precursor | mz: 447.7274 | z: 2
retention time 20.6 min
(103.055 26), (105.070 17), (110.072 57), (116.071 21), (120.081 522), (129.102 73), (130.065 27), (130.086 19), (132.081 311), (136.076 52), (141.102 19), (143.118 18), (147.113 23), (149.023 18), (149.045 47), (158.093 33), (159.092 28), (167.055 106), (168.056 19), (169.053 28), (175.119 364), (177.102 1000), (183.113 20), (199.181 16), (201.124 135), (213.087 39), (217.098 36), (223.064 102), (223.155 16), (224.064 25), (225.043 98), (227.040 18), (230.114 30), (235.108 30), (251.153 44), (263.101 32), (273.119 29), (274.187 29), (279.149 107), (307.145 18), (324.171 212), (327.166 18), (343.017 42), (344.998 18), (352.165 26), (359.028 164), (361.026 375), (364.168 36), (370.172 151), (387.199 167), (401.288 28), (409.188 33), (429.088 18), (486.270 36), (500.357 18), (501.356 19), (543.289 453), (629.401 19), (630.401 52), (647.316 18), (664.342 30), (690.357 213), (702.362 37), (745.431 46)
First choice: [Carbamidomethyl]-FFGVPDR, 90%
Monoisotopic mass: 893.4396 Da
Precursor error: +0.8 ppm
Intensity explained: 56%
Precursor neutral mass: 893.440 Da
Assignments: [(120.081, "immonium F"), (158.093, "y1-NH3"), (175.119, "y1"), (177.102, "a1"), (213.087, "internal PD"), (273.119, "y2-NH3"), (324.171, "a2"), (352.165, "b2"), (370.172, "y3-NH3"), (387.199, "y3"), (409.188, "b3"), (486.270, "y4"), (543.289, "y5"), (690.357, "y6")]

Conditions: Proteins were digested with trypsin. Acquisition: HCD on Q Exactive HF.